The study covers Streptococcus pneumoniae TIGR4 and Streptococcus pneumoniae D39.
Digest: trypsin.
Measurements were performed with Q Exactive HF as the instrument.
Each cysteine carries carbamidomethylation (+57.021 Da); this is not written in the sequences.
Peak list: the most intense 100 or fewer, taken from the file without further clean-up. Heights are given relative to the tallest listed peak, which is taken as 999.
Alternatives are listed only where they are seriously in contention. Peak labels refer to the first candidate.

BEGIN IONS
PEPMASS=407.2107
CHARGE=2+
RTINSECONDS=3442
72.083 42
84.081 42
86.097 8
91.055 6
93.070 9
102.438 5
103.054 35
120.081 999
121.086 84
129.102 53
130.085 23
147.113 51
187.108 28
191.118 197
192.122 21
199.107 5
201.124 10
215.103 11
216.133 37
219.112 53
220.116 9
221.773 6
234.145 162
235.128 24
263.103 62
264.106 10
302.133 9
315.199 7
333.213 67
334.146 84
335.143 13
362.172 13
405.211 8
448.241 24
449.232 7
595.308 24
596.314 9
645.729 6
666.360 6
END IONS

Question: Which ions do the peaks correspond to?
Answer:
  147.113 y1 +K
  234.145 y2 +S
  333.213 y3 +V
  448.241 y4 +D
  595.308 y5 +F
  219.112 b2 +FA
  129.102 y1-H2O
  130.085 y1-NH3
  216.133 y2-H2O
  315.199 y3-H2O
  191.118 a2
  187.108 internal VS
  215.103 internal DV
  263.103 internal FD
  302.133 internal DVS
  362.172 internal FDV
  84.081 immonium K-NH3
  120.081 immonium F
  121.086 immonium F M+1
  192.122 a2 M+1
  220.116 b2 M+1
  264.106 internal FD M+1
  596.314 y5 M+1

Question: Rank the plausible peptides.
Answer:
* FAFDVSK (prob. 0.99)

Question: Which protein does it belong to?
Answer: PTS system, mannose/fructose/sorbose family protein, IID component (SPD_0262, A0A0H2ZQN6, Streptococcus pneumoniae), residues 205 to 211.

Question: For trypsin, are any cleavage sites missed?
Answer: There are none.

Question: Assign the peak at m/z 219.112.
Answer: The peak at m/z 219.112 belongs to b2, i.e. the first 2 residues (FA), charge 1+.

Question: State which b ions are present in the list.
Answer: b2.